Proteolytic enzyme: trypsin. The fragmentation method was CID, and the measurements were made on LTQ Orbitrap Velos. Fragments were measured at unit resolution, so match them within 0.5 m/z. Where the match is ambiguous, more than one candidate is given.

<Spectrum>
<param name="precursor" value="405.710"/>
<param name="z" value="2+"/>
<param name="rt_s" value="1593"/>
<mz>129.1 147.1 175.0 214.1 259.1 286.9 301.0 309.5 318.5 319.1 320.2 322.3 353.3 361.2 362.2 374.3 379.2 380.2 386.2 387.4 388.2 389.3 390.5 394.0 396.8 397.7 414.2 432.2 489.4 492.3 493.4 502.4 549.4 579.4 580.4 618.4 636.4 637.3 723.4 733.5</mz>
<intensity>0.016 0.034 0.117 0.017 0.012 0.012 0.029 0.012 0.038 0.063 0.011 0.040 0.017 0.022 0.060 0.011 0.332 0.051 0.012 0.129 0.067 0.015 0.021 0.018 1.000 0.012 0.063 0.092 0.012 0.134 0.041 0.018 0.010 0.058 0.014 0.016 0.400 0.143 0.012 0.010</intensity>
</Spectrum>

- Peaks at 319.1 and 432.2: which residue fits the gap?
  The step is 113.1; leucine or isoleucine (L/I) has residue mass 113.1 and matches it.

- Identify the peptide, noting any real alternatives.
  SSGSLGFR (confident, 99%)

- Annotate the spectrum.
  147.1: a2; 175.0: b2 or y1; 301.0: b4-18; 319.1: b4; 322.3: y2; 361.2: y3-18; 379.2: y3; 380.2: y3 isotope; 396.8: p-18^2+; 414.2: b5-18; 432.2: b5; 492.3: y4; 493.4: y4 isotope; 579.4: y5; 580.4: y5 isotope; 636.4: y6; 637.3: y6 isotope

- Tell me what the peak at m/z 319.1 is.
  That's b4 at m/z 319.1, in other words the first 4 residues (SSGS), charge 1+.

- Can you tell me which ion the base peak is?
  The peak at m/z 396.8 belongs to p-18^2+, i.e. the whole peptide after loss of water.

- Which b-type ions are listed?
  b4 and b5.

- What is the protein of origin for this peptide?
  Small ribosomal subunit protein uS11 (rpsK, A0A7W7ZA40, Granulicella aggregans), residues 58 to 65 (shared; other genes: 1).